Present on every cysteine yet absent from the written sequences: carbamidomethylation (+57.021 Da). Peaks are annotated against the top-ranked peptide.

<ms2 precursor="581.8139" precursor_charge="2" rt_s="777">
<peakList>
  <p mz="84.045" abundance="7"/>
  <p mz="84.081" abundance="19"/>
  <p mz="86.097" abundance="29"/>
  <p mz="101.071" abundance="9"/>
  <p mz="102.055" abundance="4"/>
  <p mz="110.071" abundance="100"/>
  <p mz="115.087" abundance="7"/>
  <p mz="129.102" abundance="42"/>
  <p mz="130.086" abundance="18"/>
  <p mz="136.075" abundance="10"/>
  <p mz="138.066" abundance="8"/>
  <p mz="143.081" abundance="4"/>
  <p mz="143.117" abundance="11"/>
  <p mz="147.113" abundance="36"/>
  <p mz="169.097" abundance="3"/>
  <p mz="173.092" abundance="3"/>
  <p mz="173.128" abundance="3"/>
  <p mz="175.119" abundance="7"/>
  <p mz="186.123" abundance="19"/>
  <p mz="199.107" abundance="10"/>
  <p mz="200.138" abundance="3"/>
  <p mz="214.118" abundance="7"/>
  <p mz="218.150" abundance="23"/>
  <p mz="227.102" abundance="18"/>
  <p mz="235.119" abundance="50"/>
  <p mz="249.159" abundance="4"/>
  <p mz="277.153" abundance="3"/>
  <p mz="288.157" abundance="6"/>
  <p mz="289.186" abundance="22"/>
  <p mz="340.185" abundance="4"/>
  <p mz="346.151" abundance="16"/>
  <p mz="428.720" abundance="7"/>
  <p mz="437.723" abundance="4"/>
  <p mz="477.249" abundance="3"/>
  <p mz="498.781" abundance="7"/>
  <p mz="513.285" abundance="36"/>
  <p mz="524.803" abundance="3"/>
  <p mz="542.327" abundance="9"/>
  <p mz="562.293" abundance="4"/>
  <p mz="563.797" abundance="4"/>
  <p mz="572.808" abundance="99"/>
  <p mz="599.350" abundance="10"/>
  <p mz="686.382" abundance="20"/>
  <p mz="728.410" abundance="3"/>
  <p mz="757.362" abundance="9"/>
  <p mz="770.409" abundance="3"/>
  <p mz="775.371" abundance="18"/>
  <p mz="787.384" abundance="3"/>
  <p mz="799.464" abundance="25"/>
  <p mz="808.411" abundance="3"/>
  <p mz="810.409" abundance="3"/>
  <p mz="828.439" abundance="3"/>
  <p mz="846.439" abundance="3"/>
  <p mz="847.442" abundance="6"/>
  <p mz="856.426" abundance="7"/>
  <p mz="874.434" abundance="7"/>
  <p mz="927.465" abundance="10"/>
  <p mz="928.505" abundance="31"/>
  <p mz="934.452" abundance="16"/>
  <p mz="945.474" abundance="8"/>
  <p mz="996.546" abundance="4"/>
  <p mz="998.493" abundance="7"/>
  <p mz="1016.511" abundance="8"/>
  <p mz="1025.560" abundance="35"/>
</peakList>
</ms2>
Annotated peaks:
- 147.113: y1 +K
- 218.150: y2 +A
- 289.186: y3 +A
- 542.327: y6 +PGV
- 599.350: y7 +G
- 686.382: y8 +S
- 799.464: y9 +L
- 928.505: y10 +E
- 1025.560: y11 +P
- 513.285: y11^2+
- 235.119: b2 +HP
- 477.249: b4 +EL
- 775.371: b8
- 874.434: b9 +V
- 437.723: b9^2+
- 945.474: b10 +A
- 1016.511: b11 +A
- 129.102: y1-H2O
- 130.086: y1-NH3
- 200.138: y2-H2O
- 346.151: b3-H2O
- 757.362: b8-H2O
- 856.426: b9-H2O
- 428.720: b9-H2O^2+
- 927.465: b10-H2O
- 998.493: b11-H2O
- 846.439: a9
- 572.808: precursor-H2O^2+
- 115.087: int. AA-CO
- 143.081: int. AA
- 199.107: int. PE-CO
- 227.102: int. PE
- 340.185: int. PEL
- 84.045: immonium E-H2O
- 84.081: immonium K-NH3
- 86.097: immonium L/I
- 102.055: immonium E
- 110.071: immonium H
Suggested sequence: HPELSGPGVAAK
Match confidence: 99%
Formula: C51H83N15O16
Calculated mass: 1161.6142 Da
Error: -0.8 ppm
Intensity explained: 83%
From protein: Zinc finger protein 787 (ZNF787, Q6DD87)
Location: 200-211
Protein's organism: Homo sapiens
Order taken from the database: P7-G8

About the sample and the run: The biological source of the sample is Homo sapiens. Experimental condition: run type: fraction series; strain: Hep3B; material: cells; health: hepatocellular carcinoma; method: Q Exactive, data-dependent LC-MS/MS; fraction: fraction 22. Ion dissociation was performed by HCD.